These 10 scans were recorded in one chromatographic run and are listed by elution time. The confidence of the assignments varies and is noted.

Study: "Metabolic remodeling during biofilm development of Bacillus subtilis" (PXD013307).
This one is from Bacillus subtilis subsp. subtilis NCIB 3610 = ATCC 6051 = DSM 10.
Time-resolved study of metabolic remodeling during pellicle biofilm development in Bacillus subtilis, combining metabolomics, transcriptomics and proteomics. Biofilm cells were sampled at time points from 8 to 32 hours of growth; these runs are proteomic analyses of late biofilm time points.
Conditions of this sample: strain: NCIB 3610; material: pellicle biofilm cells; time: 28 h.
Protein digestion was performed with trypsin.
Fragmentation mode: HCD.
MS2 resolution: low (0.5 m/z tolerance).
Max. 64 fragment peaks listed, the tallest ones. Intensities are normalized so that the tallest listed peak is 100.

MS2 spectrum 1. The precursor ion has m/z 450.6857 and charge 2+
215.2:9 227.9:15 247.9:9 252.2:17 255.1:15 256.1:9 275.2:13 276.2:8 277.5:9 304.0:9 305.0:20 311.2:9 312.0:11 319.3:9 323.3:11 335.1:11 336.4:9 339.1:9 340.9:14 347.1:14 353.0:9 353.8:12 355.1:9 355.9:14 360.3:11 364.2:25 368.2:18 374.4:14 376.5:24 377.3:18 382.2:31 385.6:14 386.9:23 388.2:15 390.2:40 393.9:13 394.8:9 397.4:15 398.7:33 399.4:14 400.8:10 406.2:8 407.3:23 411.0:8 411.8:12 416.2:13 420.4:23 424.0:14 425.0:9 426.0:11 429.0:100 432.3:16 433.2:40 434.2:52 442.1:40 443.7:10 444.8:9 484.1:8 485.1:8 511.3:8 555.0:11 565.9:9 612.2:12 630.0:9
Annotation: none made
Proposed peptides: unidentified
Measured neutral mass: 899.357 Da

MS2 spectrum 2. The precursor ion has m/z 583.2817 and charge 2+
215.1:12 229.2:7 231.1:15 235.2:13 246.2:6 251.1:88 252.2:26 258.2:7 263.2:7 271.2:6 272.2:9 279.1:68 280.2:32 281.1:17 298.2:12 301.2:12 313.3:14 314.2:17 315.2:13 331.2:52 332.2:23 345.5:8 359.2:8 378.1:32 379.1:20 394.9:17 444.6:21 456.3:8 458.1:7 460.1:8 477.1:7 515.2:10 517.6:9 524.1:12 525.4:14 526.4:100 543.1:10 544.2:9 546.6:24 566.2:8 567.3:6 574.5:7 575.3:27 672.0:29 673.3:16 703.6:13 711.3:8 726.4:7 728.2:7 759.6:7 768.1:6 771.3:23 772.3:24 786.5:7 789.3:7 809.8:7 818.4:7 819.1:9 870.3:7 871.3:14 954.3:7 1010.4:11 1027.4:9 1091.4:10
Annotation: none made
Proposed peptides: not identified
Measured neutral mass: 1164.549 Da

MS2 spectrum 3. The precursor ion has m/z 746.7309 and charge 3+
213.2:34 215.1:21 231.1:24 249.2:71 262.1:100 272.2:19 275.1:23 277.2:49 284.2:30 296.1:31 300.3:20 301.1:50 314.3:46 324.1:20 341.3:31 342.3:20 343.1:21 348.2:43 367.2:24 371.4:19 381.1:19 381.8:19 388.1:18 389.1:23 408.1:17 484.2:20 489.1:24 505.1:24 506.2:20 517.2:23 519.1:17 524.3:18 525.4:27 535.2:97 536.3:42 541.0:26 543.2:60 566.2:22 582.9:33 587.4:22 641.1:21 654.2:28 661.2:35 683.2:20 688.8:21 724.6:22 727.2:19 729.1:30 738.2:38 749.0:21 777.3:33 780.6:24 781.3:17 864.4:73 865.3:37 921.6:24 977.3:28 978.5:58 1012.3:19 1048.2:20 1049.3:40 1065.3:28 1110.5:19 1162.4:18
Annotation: none made
Proposed peptides: unassigned
Measured neutral mass: 2237.171 Da

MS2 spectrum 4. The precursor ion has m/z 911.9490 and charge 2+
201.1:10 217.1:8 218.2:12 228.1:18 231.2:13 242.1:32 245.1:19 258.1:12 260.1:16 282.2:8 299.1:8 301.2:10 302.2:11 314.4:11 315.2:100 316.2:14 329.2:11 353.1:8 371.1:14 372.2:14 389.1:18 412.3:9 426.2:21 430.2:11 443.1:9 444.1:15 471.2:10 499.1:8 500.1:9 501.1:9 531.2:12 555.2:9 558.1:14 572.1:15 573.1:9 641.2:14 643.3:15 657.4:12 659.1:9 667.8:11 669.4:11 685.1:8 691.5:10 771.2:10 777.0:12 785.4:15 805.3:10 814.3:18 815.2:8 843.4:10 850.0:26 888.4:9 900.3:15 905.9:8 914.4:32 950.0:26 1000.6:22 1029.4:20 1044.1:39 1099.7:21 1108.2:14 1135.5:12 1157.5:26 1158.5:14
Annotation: none made
Proposed peptides: none found
Measured neutral mass: 1821.883 Da

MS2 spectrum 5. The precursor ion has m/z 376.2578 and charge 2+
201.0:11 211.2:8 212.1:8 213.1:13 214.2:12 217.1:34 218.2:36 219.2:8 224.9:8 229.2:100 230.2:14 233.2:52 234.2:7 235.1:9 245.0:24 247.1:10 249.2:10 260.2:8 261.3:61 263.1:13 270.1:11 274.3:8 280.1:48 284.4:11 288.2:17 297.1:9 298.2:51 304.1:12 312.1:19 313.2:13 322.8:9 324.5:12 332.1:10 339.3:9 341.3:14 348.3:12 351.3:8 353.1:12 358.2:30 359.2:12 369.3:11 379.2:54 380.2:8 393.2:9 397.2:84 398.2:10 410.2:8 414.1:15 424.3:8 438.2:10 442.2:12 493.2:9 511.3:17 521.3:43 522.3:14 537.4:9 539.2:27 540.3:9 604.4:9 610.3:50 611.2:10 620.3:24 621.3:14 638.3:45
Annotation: none made
Proposed peptides: not identified
Measured neutral mass: 750.501 Da

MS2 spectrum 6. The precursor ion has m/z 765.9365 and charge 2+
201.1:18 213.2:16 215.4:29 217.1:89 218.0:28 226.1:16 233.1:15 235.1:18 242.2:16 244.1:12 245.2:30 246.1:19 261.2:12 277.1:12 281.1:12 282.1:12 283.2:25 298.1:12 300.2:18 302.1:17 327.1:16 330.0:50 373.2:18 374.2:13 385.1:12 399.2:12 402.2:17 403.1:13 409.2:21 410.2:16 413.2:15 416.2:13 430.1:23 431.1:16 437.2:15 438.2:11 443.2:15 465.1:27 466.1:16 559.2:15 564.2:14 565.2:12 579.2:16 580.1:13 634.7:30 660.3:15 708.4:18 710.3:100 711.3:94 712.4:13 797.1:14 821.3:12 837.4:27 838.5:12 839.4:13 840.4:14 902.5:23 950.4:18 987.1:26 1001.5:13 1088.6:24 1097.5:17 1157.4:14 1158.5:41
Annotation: none made
Proposed peptides: no reliable match
Measured neutral mass: 1529.858 Da

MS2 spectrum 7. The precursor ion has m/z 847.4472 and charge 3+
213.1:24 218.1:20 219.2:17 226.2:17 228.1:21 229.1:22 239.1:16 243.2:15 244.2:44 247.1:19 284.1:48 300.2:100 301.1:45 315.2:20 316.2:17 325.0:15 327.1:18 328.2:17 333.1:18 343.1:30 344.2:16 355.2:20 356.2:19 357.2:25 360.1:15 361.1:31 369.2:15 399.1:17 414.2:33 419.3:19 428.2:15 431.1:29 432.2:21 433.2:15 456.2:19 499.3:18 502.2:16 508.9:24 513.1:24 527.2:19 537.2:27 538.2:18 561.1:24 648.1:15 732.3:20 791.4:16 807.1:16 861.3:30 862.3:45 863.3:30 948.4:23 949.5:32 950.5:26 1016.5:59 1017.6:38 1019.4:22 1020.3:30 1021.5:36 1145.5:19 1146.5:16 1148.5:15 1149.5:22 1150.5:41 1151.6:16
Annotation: none made
Proposed peptides: no peptide assigned
Measured neutral mass: 2539.320 Da

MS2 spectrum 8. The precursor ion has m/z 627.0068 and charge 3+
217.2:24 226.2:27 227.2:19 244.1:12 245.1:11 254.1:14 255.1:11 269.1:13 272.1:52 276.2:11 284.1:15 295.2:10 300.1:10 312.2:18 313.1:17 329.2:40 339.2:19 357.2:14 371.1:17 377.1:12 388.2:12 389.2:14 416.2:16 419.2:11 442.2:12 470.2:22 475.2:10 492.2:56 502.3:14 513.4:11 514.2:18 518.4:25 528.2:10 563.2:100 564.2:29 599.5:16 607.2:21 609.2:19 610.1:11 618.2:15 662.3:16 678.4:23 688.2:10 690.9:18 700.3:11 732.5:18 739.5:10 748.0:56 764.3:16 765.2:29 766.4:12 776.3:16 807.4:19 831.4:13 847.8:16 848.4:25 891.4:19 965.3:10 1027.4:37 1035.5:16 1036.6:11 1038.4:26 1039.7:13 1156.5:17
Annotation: none made
Proposed peptides: none found
Measured neutral mass: 1877.999 Da

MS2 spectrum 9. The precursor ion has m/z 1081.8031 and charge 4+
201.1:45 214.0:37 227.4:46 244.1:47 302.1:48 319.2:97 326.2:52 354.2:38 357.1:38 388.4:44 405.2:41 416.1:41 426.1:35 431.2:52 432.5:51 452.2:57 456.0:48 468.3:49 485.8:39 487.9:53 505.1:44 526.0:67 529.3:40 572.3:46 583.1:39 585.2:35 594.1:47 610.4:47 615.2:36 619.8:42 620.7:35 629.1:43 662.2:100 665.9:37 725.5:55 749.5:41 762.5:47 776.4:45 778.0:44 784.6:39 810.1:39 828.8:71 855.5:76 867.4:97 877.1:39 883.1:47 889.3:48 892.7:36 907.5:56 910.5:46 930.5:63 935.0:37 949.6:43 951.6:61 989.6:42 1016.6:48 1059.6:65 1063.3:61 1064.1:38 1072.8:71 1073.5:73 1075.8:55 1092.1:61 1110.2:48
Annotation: none made
Proposed peptides: no confident match
Measured neutral mass: 4323.183 Da

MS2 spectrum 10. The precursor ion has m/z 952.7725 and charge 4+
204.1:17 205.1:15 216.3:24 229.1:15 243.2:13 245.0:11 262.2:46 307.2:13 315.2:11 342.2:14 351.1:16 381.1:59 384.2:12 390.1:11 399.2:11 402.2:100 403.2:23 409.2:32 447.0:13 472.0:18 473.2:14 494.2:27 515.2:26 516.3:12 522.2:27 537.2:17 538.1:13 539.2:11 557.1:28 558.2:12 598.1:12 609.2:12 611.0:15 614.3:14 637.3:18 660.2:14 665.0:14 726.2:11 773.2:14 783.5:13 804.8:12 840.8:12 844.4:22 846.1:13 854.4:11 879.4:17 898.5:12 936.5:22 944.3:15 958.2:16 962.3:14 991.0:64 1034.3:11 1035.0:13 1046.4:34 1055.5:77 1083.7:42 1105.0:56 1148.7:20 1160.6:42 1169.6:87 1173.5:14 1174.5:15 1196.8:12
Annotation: 204.1 is y2; 243.2 is b2; 384.2 is y4-18; 402.2 is y4; 403.2 is y4 isotope; 515.2 is y5; 516.3 is y5 isotope; 557.1 is b5; 558.2 is b5 isotope; 614.3 is y6; 637.3 is b6-17; 844.4 is y8; 1034.3 is b18^2; 1083.7 is b19^2; 1160.6 is y31^3
Proposed peptides:
#1 EISKVPFLPVDRLITNDEVEDILNTLTEVLPTGK [0.90]
Chemical formula: C171H283N41O56
Precursor mass error: +1.4 ppm
Bond coverage: 10 of 33
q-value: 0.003
Measured neutral mass: 3807.061 Da